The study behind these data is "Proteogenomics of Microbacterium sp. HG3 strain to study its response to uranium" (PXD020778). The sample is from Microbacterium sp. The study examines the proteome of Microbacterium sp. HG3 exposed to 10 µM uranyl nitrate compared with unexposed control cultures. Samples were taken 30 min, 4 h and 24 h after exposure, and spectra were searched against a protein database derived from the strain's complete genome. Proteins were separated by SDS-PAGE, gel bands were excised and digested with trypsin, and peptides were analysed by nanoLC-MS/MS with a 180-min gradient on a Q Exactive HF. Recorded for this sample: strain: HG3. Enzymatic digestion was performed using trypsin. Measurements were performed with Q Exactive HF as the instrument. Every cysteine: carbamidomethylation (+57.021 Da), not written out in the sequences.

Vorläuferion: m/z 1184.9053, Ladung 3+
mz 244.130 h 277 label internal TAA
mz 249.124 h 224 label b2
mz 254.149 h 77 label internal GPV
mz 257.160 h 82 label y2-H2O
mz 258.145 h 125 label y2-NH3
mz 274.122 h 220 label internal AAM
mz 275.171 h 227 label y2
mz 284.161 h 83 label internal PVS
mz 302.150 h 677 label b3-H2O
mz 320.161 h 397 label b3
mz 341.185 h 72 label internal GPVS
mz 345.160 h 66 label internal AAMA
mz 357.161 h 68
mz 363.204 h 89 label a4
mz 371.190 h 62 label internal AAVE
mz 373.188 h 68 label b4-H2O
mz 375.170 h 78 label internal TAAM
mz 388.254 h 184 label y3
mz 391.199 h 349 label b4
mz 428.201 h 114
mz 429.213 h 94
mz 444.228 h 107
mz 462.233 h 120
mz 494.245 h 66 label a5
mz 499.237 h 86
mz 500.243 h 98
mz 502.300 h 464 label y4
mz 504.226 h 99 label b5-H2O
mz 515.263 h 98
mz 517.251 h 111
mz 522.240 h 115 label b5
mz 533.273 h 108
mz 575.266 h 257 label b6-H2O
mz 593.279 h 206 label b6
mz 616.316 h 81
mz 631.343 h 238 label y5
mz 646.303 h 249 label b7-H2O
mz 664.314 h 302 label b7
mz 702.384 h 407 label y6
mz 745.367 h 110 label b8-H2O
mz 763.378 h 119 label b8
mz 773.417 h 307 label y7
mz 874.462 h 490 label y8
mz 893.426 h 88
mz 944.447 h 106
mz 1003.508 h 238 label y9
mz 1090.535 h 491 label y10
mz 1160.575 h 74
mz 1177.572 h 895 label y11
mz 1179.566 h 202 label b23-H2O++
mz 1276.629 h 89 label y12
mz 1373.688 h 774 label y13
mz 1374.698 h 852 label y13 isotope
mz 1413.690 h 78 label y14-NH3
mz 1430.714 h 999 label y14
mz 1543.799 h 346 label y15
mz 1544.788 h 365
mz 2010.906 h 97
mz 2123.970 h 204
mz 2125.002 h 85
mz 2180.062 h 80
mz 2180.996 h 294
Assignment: FTAAMAAVEATDPM[Oxidation]RDDTVLGPVSSETAAENLQK (firm, 99%)
Molecular formula: C149H242N40O56S2
Monoisotopic mass: 3551.6760 Da
Precursor mass error: +5.1 ppm
Intensity explained: 83%
Backbone bonds with an ion: 21 of 33
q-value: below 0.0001
Precursor neutral mass: 3551.694 Da